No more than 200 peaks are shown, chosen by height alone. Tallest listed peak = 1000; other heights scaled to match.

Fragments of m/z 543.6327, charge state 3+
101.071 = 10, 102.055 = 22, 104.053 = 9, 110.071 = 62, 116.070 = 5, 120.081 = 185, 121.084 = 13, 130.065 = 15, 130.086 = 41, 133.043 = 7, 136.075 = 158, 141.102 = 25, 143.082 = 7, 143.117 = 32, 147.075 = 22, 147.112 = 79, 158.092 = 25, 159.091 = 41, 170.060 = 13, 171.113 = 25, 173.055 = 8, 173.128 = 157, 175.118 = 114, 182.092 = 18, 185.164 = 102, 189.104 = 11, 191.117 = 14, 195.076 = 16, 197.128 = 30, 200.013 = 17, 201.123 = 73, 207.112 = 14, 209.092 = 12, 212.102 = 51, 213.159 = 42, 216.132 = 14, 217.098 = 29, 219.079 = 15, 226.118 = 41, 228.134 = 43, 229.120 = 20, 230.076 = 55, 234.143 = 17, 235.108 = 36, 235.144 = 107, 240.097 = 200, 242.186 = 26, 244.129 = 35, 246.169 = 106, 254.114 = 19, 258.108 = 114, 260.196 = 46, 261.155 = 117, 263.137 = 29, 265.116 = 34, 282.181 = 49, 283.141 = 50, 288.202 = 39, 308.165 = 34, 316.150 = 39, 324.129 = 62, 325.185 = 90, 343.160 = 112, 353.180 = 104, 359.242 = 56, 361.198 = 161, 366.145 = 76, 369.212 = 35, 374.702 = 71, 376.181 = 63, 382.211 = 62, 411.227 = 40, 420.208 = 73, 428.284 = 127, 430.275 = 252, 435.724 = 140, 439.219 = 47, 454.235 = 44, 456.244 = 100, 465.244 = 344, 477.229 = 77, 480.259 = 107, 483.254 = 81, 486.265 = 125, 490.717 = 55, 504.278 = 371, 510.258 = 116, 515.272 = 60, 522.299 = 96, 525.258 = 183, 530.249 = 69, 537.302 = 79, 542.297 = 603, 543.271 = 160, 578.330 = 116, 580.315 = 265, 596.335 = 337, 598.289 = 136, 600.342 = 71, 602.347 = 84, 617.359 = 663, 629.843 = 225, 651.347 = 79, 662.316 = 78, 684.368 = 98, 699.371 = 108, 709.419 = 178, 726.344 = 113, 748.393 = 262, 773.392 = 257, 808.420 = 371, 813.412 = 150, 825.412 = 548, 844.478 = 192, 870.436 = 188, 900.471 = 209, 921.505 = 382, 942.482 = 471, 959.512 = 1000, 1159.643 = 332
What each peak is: y1 +K = 147.112 | y2 +N = 261.155 | y3 +D = 376.181 | y4 +K = 504.278 | y5 +I = 617.359 | y7 +NI = 844.478 | y8 +D = 959.512 | y8++ = 480.259 | y10 +SI = 1159.643 | y10++ = 580.315 | y11++ +V = 629.843 | b2 +EQ = 258.108 | y1-NH3 = 130.086 | y2-NH3 = 244.129 | y4-H2O = 486.265 | y5-NH3 = 600.342 | y8-NH3 = 942.482 | b2-H2O = 240.097 | b3-H2O = 353.180 | a1 = 102.055 | int(SID) = 316.150 | int(IDN) = 343.160 | int(IDNI) = 456.244 | imm. Q = 101.071
What it could be:
1) EQIVSIDNIIKDNK [firm, 99%]
Modifications: none
Mass error: -1.1 ppm
Matched intensity: 35%
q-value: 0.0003
Stretches of unproven order: E1-Q2, S5-I6, N8-I9

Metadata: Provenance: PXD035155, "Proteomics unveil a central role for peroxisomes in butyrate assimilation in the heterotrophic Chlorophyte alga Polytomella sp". Species: Polytomella sp. SAG 198.80. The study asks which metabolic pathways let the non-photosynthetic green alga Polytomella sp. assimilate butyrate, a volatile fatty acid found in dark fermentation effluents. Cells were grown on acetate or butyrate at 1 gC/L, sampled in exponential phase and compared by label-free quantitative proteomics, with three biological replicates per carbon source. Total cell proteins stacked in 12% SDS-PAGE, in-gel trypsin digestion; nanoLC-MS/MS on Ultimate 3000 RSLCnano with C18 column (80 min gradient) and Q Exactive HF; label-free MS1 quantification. Experimental condition: strain: SAG 198.80; material: cells; medium: HBP medium with butyrate (1 gC/L); time: exponential growth phase. The digesting enzyme was trypsin. The data come from Q Exactive HF.